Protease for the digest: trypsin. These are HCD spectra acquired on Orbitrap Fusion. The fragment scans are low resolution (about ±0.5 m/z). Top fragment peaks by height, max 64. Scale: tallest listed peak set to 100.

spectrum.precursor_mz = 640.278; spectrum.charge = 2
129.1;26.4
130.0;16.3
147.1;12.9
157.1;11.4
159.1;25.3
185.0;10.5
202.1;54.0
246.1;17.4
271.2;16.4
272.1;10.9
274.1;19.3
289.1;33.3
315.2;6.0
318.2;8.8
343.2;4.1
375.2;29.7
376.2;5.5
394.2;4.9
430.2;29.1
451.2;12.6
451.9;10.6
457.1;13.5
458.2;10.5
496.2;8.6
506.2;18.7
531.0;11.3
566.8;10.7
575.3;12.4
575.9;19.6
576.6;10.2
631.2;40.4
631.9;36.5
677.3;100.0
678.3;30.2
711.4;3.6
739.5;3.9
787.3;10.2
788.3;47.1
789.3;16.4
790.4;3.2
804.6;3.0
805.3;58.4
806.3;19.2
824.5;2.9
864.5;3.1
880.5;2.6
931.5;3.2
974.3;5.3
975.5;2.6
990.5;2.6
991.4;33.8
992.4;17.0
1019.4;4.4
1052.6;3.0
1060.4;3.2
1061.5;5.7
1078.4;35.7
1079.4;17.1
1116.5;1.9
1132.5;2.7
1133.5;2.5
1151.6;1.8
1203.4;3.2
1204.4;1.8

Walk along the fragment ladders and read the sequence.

The neutral mass calculated from the precursor m/z 640.278 and charge 2+ is 1278.541 Da.

y ions: C-terminus first, starting mass water plus a proton (19.018):
y1 147.1: +128.1 = K/Q
y3 318.2: +171.1 = maybe G + N; order not shown
y4 375.2: +57.0 = G
y5 506.2: +131.0 = M
y7 677.3: +171.1 = maybe G + N; order not shown
y8 805.3: +128.0 = K/Q
y9 991.4: +186.1 = W
y10 1078.4: +87.0 = S
Difference between MH+ and the last y ion: 201.1 = maybe N + S; order not shown

The b series is read from the N-terminus and starts from a proton (1.007):
b2 202.1: +201.1 = maybe N + S; order not shown
b3 289.1: +87.0 = S
b ion 1019.4: +730.3 = residues not identified by this step
b ion 1133.5: +114.1 = N
MH+ - H2O - last b ion: 128.0 = K/Q

Between the cleavages of b 1019.4 and y 318.2, by the precursor mass: 57.0 = G

From these steps alone: <201.1>SW(K/Q)<171.1>MGGN(K/Q).

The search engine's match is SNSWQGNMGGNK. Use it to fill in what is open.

SN accounts for the 201.1 gap (calc. 201.075).
GN accounts for the 171.1 gap (calc. 171.064).
Whole peptide: calculated 1278.541 Da, measured 1278.541.

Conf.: 0.99
Peak labels: 129.1 [y1-H2O], 147.1 [y1], 159.1 [immonium W], 185.0 [b2-NH3], 202.1 [b2], 271.2 [b3-H2O], 289.1 [b3], 318.2 [y3], 375.2 [y4], 376.2 [y4+i], 457.1 [b4-H2O], 496.2 [y9(2+)], 506.2 [y5], 575.3 [a5], 631.2 [precursor-H2O(2+)], 677.3 [y7], 678.3 [y7+i], 787.3 [y8-H2O], 788.3 [y8-NH3], 789.3 [y8-NH3+i], 805.3 [y8], 806.3 [y8+i], 974.3 [y9-NH3], 975.5 [y9-NH3+i], 991.4 [y9], 992.4 [y9+i], 1019.4 [b10], 1060.4 [y10-H2O], 1061.5 [y10-NH3], 1078.4 [y10], 1079.4 [y10+i], 1116.5 [b11-NH3], 1133.5 [b11]